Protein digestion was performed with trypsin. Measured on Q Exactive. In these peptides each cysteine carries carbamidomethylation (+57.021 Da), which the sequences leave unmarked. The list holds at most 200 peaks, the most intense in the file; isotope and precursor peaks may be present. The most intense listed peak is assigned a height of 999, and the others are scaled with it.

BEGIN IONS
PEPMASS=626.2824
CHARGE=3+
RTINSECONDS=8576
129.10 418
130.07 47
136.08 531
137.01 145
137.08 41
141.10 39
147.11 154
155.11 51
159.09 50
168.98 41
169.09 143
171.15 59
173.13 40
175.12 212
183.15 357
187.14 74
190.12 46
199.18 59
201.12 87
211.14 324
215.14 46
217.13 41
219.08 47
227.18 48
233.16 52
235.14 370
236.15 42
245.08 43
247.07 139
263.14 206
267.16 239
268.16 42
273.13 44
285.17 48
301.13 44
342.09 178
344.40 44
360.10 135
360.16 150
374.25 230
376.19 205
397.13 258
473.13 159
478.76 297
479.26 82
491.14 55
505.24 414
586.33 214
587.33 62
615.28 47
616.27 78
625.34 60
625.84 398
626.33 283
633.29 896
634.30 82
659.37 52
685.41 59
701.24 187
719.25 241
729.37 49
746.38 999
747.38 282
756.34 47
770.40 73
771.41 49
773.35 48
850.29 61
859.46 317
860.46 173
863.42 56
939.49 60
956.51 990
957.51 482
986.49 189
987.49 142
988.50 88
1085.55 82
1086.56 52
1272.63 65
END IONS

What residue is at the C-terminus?
Arginine, written R.

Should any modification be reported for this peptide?
No modifications to list.

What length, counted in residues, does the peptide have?
A total of 16 residues.

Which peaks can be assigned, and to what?
y1 +R at 175.12 | y3 +NS at 376.19 | y4 +E at 505.24 | y5 +Q at 633.29 | y6 +L at 746.38 | y7 +L at 859.46 | y8 +P at 956.51 | y8++ at 478.76 | b2 +ED at 245.08 | b3 +D at 360.10 | b4 +M at 491.14 | b6 +LD at 719.25 | b7 +M at 850.29 | y5-H2O at 615.28 | y5-NH3 at 616.27 | y8-NH3 at 939.49 | b3-H2O at 342.09 | b4-H2O at 473.13 | b6-H2O at 701.24 | PL-CO internal at 183.15 | LL-CO internal at 199.18 | PL internal at 211.14 | DM-CO internal at 219.08 | LL internal at 227.18 | DM internal at 247.07 | DML internal at 360.16 | y8++ 13C at 479.26 | y5 13C at 634.30 | y6 13C at 747.38 | y7 13C at 860.46 | y8 13C at 957.51

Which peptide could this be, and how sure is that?
EDDMLDMAPLLQENSR - 99%

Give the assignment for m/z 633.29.
Peak at m/z 633.29, assigned y5: the last 5 residues (QENSR), charge 1+.

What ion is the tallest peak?
m/z 746.38 is assigned as y6, that is, the last 6 residues (LQENSR), charge 1+.